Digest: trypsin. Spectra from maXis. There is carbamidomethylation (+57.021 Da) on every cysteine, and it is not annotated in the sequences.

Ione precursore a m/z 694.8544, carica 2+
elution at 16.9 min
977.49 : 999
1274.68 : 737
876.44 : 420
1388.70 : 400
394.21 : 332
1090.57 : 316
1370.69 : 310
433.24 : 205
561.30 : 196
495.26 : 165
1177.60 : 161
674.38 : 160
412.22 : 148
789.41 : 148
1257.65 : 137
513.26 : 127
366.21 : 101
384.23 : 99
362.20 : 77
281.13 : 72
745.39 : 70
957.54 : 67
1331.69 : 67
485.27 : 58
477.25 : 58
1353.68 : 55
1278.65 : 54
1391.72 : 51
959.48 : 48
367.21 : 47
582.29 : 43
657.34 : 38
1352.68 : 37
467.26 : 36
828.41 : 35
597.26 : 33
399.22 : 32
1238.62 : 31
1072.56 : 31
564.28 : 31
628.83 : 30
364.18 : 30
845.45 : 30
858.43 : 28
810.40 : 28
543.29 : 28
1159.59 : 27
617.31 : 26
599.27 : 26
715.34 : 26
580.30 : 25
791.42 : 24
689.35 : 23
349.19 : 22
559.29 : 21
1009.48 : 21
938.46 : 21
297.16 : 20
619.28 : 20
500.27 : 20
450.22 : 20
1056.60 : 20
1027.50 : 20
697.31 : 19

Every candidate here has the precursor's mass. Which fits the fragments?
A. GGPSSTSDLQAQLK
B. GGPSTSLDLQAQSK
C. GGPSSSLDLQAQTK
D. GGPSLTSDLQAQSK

The answer is GGPSLTSDLQAQSK, option D. b and y ions with a match: 4 for A, 13 for B, 4 for C and 16 for D.

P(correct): 99%
Ion assignments:
281.13 b4-H2O
362.20 y3
384.23 a5
394.21 b5-H2O
399.22 int. PSLT
412.22 b5
433.24 y4
485.27 a6
495.26 b6-H2O
513.26 b6
543.29 y5-H2O
561.30 y5
580.30 y11-H2O^2
582.29 b7-H2O
628.83 y12-H2O^2
657.34 y13-H2O^2
674.38 y6
697.31 b8-H2O
715.34 b8
789.41 y7
810.40 b9-H2O
828.41 b9
858.43 y8-H2O
876.44 y8
938.46 b10-H2O
959.48 y9-H2O
977.49 y9
1009.48 b11-H2O
1027.50 b11
1072.56 y10-H2O
1090.57 y10
1159.59 y11-H2O
1177.60 y11
1257.65 y12-NH3
1274.68 y12
1331.69 y13
1388.70 prec